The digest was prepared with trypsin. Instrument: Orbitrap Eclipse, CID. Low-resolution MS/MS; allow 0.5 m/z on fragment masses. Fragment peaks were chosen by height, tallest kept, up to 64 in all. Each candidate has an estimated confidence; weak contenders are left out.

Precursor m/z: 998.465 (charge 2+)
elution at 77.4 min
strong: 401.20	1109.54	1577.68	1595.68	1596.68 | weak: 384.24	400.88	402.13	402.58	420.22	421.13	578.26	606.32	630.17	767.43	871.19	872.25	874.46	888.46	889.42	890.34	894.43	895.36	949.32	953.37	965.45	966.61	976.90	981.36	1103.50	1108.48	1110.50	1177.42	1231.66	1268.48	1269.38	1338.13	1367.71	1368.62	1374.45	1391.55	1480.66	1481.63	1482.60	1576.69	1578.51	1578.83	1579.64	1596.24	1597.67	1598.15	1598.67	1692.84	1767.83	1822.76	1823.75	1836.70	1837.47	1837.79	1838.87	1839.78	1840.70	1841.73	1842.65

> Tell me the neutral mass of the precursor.
With 1.00728 as the proton mass, (m/z − 1.00728) × 2 = 1994.915 Da.

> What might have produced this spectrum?
(tmtpro)-DWC(cam)QVDC(cam)VLDPER - 99%

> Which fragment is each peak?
{"401.20": "y3", "888.46": "y7", "1576.69": "y12", "420.22": "b1", "606.32": "b2", "894.43": "b4", "1108.48": "b6", "1268.48": "b7", "1480.66": "b9", "1595.68": "b10", "1692.84": "b11", "384.24": "y3-NH3", "1577.68": "b10-H2O", "965.45": "a5", "402.13": "y3 13C", "421.13": "b1 13C", "895.36": "b4 13C", "1578.51": "b10-H2O 13C"}

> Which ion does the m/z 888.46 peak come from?
m/z 888.46 corresponds to y7, i.e. the last 7 residues (CVLDPER), charge 1+.

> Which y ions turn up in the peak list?
y3, y7 and y12.

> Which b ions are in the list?
b1, b2, b4, b6, b7, b9, b10 and b11.